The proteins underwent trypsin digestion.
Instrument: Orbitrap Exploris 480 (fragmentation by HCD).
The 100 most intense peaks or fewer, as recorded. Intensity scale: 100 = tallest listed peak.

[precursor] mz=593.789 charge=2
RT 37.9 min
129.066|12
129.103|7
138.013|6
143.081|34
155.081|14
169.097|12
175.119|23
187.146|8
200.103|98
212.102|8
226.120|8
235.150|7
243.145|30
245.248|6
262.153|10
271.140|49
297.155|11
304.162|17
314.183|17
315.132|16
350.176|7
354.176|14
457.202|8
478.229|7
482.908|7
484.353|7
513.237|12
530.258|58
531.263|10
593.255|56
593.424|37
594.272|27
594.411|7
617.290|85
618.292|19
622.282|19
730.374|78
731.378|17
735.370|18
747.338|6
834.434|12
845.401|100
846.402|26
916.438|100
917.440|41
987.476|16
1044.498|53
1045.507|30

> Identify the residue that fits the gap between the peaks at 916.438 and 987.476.
gap=71.038; residue=alanine (A); residue mass=71.037

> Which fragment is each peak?
845.40	y7
916.44	y8
200.10	b3
617.29	y5
730.37	y6
530.26	y4
1044.50	y10
271.14	b4
917.44	y8 isotope
143.08	b2
243.15	a4
1045.51	y10 isotope
846.40	y7 isotope
175.12	y1
618.29	y5 isotope
304.16	y2
731.38	y6 isotope
315.13	internal-GAAD
987.48	y9
129.07	internal-AG
531.26	y4 isotope
457.20	b6

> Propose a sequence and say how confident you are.
AAGAADLSPEER
How sure: firm
Lower-ranked matches: nothing close

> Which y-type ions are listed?
y1, y2, y4, y5, y6, y7, y8, y9 and y10.

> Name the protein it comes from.
14-3-3 domain-containing protein (RvY_03505-1, A0A1D1URP4, Ramazzottius varieornatus), residues 35 to 46.

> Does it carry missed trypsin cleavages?
The peptide contains none.

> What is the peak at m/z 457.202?
For m/z 457.202, the assignment is b6: the first 6 residues (AAGAAD), charge 1+.